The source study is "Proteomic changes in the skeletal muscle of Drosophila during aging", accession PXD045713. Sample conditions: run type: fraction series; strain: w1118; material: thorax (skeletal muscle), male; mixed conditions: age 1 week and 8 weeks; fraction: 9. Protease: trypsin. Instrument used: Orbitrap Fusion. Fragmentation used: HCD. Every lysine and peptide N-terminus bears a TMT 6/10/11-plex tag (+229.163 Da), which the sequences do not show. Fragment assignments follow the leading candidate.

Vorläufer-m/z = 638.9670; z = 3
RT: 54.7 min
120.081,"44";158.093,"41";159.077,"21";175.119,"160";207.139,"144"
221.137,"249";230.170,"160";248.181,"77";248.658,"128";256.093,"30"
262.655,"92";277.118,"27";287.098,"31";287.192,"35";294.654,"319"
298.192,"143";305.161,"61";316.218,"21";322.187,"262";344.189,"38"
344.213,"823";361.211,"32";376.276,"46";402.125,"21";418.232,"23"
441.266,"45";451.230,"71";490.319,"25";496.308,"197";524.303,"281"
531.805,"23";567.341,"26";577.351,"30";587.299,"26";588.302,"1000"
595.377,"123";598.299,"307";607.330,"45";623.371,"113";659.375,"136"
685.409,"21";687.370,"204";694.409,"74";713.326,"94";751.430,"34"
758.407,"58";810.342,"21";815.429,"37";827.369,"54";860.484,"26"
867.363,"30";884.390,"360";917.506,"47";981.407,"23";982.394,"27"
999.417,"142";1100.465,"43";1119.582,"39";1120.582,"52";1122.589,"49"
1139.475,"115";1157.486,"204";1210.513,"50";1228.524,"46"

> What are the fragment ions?
175.119 is y1+ | 322.187 is y2+ | 451.230 is y3+ | 598.299 is y4+ | 713.326 is y5+ | 827.369 is y6+ | 884.390 is y7+ | 999.417 is y8+ | 1100.465 is y9+ | 1157.486 is y10+ | 1228.524 is y11+ | 287.192 is b1+ | 344.213 is b2+ | 441.266 is b3+ | 588.302 is b4+ | 687.370 is b5+ | 758.407 is b6+ | 815.429 is b7+ | 158.093 is y1-NH3+ | 305.161 is y2-NH3+ | 810.342 is y6-NH3+ | 867.363 is y7-NH3+ | 981.407 is y8-H2O+ | 982.394 is y8-NH3+ | 1139.475 is y10-H2O+ | 1210.513 is y11-H2O+ | 524.303 is b4-CH4SO+ | 623.371 is b5-CH4SO+ | 694.409 is b6-CH4SO+ | 751.430 is b7-CH4SO+ | 316.218 is a2+ | 659.375 is a5+ | 159.077 is internal GT | 277.118 is internal FE | 287.098 is internal DGN | 402.125 is internal DGND | 120.081 is immonium F | 230.170 is cleaved tag

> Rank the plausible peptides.
GGPM[Oxidation]VAGTDGNDFEFR
ID confidence: very strong, 99%